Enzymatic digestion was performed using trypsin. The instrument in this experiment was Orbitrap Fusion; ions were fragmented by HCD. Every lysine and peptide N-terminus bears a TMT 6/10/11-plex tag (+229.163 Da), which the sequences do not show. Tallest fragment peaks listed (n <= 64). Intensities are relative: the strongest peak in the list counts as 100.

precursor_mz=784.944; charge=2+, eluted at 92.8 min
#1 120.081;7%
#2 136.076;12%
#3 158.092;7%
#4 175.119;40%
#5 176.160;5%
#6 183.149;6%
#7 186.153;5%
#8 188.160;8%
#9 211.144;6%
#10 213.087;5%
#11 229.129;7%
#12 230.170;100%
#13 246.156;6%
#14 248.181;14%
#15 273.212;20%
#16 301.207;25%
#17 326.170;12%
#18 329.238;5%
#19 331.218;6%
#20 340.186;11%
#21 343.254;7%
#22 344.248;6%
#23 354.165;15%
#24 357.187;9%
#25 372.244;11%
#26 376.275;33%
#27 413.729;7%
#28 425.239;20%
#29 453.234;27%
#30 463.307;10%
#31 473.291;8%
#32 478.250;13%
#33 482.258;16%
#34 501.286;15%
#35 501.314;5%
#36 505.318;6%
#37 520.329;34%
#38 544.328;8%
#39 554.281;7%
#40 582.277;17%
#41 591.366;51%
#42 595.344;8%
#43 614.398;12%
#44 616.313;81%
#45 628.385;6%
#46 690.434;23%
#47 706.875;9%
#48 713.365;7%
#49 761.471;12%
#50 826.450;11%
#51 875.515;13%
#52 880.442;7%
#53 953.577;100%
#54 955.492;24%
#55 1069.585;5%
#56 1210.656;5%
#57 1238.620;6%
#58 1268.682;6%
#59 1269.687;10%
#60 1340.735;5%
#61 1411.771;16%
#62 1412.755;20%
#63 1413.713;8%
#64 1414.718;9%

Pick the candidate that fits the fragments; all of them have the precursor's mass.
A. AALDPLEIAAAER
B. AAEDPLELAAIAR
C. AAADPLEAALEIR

The peptide is AAEDPLELAAIAR (B).

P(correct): 0.99
Fragment matches: {"953.577": "y9", "230.170": "intact tag", "616.313": "b4", "175.119": "y1", "301.207": "b1", "955.492": "b7", "273.212": "a1", "501.286": "b3", "614.398": "y6", "326.170": "int(DPL)", "372.244": "b2", "340.186": "int(PLE)", "826.450": "b6", "1269.687": "y12 iso1", "595.344": "int(PLELAA)", "473.291": "a3", "229.129": "y2-NH3", "713.365": "b5", "158.092": "y1-NH3", "1268.682": "y12", "246.156": "y2", "344.248": "a2", "1210.656": "b10", "501.314": "y5"}